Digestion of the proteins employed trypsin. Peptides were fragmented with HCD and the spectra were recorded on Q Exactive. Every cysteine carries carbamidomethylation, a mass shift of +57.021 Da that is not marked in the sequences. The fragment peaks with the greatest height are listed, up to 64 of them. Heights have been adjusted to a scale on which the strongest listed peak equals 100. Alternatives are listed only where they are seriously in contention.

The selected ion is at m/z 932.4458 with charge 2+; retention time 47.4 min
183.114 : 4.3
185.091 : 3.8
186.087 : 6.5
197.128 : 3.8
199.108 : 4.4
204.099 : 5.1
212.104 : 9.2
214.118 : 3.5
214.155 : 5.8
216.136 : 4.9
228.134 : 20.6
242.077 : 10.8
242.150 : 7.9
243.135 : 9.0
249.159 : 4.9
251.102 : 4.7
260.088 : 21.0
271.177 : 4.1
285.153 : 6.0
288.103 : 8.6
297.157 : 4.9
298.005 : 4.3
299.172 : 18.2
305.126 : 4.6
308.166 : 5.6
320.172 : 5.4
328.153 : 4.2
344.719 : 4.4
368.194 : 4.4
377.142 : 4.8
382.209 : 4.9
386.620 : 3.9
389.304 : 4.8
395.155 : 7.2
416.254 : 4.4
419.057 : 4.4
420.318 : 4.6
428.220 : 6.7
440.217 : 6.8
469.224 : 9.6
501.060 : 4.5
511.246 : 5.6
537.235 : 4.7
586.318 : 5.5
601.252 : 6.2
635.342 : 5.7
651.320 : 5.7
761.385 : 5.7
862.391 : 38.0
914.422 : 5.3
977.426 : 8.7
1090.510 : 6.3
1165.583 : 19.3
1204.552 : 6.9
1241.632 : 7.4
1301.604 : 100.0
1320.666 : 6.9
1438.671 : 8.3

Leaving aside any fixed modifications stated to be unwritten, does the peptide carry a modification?
The answer is no.

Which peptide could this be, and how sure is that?
1. LNPTHPNIDYVMYMR, probability 99%

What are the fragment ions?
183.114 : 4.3 [unknown]
185.091 : 3.8 [unknown]
186.087 : 6.5 [unknown]
197.128 : 3.8 [unknown]
199.108 : 4.4 [internal-PT]
204.099 : 5.1 [unknown]
212.104 : 9.2 [internal-NP]
214.118 : 3.5 [unknown]
214.155 : 5.8 [unknown]
216.136 : 4.9 [unknown]
228.134 : 20.6 [b2]
242.077 : 10.8 [unknown]
242.150 : 7.9 [unknown]
243.135 : 9.0 [unknown]
249.159 : 4.9 [unknown]
251.102 : 4.7 [unknown]
260.088 : 21.0 [unknown]
271.177 : 4.1 [unknown]
285.153 : 6.0 [unknown]
288.103 : 8.6 [unknown]
297.157 : 4.9 [unknown]
298.005 : 4.3 [unknown]
299.172 : 18.2 [unknown]
305.126 : 4.6 [unknown]
308.166 : 5.6 [unknown]
320.172 : 5.4 [unknown]
328.153 : 4.2 [unknown]
344.719 : 4.4 [unknown]
368.194 : 4.4 [unknown]
377.142 : 4.8 [unknown]
382.209 : 4.9 [unknown]
386.620 : 3.9 [unknown]
389.304 : 4.8 [unknown]
395.155 : 7.2 [unknown]
416.254 : 4.4 [unknown]
419.057 : 4.4 [unknown]
420.318 : 4.6 [unknown]
428.220 : 6.7 [unknown]
440.217 : 6.8 [internal-PNID]
469.224 : 9.6 [y3]
501.060 : 4.5 [unknown]
511.246 : 5.6 [unknown]
537.235 : 4.7 [unknown]
586.318 : 5.5 [unknown]
601.252 : 6.2 [unknown]
635.342 : 5.7 [unknown]
651.320 : 5.7 [unknown]
761.385 : 5.7 [unknown]
862.391 : 38.0 [y6]
914.422 : 5.3 [unknown]
977.426 : 8.7 [y7]
1090.510 : 6.3 [y8]
1165.583 : 19.3 [unknown]
1204.552 : 6.9 [y9]
1241.632 : 7.4 [unknown]
1301.604 : 100.0 [y10]
1320.666 : 6.9 [unknown]
1438.671 : 8.3 [y11]

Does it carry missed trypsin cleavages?
It has none.

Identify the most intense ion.
The ion at m/z 1301.604 is y10, corresponding to the last 10 residues (PNIDYVMYMR), charge 1+.